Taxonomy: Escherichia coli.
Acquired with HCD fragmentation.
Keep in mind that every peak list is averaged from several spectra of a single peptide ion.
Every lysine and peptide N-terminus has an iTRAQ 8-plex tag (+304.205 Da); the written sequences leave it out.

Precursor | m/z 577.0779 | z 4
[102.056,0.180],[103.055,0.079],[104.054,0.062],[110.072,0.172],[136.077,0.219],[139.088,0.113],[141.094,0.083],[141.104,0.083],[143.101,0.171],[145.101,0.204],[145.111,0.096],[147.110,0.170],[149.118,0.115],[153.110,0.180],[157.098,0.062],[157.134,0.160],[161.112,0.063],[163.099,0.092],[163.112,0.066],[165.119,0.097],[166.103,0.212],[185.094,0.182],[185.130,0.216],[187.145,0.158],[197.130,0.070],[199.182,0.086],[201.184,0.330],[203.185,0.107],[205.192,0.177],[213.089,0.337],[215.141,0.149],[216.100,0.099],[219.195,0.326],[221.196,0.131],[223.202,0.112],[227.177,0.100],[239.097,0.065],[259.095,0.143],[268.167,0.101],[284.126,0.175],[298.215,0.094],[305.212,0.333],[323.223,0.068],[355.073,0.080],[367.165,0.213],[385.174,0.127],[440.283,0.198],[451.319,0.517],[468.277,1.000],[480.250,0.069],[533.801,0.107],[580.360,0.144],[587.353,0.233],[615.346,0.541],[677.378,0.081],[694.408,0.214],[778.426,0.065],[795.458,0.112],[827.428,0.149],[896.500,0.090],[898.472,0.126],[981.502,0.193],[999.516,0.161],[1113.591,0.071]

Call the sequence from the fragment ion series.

The precursor ion (m/z 577.0779, charge 4+) has a neutral mass of 2304.282 Da.

y ladder as read from the C-terminus, with water plus a proton (19.018) as the base:
y1 451.319: +432.301 = K(+304.21)
y2 580.360: +129.041 = E
y3 694.408: +114.048 = N
y4 795.458: +101.050 = T
y5 896.500: +101.042 = T
From: last y ion; to: whole peptide (MH+); difference: 1408.79 = a stretch of undetermined residues

In the b series, reading runs from the N-terminus and begins at a proton (1.007):
b1 468.277: +467.270 = Y with the terminal +304.21
b2 615.346: +147.069 = F
b4 827.428: +212.082 = possibly D + P (order not shown)
b5 898.472: +71.044 = A
b6 999.516: +101.044 = T

Across the two ladders, b 999.516 to the complement of y 896.500: 410.28 = a stretch of undetermined residues

Combined: YF<gap 212.082>AT<gap 410.28>TTNEK. These steps give only the mass of each gap.

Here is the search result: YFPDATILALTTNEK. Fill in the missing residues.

PD weighs 212.080, for the gap of 212.082.
ILAL weighs 410.289, for the gap of 410.28.
Calculated mass 2304.283 Da; observed 2304.282 Da.

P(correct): 99%
Peak labels: 451.32 [y(1)] | 580.36 [y(2)] | 694.41 [y(3)] | 795.46 [y(4)] | 896.50 [y(5)] | 468.28 [b(1)] | 615.35 [b(2)] | 827.43 [b(4)] | 898.47 [b(5)] | 999.52 [b(6)] | 677.38 [y(3)-NH3] | 778.43 [y(4)-NH3] | 981.50 [b(6)-H2O] | 440.28 [a(1)] | 587.35 [a(2)] | 284.13 [internal PDA] | 298.22 [internal ILA] | 385.17 [internal PDAT] | 102.06 [imm. E] | 136.08 [imm. Y] | 305.21 [whole tag]